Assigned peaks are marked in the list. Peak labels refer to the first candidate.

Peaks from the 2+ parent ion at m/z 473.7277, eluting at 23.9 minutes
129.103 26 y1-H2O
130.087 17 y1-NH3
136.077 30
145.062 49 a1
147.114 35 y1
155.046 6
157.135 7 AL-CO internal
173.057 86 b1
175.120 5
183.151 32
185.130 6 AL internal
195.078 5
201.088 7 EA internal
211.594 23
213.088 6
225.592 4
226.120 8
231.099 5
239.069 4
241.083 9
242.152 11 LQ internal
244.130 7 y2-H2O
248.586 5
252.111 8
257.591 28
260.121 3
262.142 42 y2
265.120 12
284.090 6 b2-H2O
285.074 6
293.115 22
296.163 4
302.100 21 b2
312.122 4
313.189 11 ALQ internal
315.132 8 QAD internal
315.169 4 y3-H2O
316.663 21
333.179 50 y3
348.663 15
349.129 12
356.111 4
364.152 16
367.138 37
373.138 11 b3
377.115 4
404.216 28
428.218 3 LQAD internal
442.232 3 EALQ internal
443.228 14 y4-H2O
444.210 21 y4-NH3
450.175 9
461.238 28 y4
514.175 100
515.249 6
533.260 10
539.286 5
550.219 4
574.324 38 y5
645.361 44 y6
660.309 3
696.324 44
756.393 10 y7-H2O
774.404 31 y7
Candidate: [Carbamyl]-EEALQADK
Certainty: high
Formula: C38H63N11O17 | Mass error: +0.5 ppm | Matched intensity: 52% | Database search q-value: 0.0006 | Measured neutral mass: 945.441 Da

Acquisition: The proteins were cleaved with trypsin. MS/MS on Orbitrap Exploris 480, fragmentation by HCD.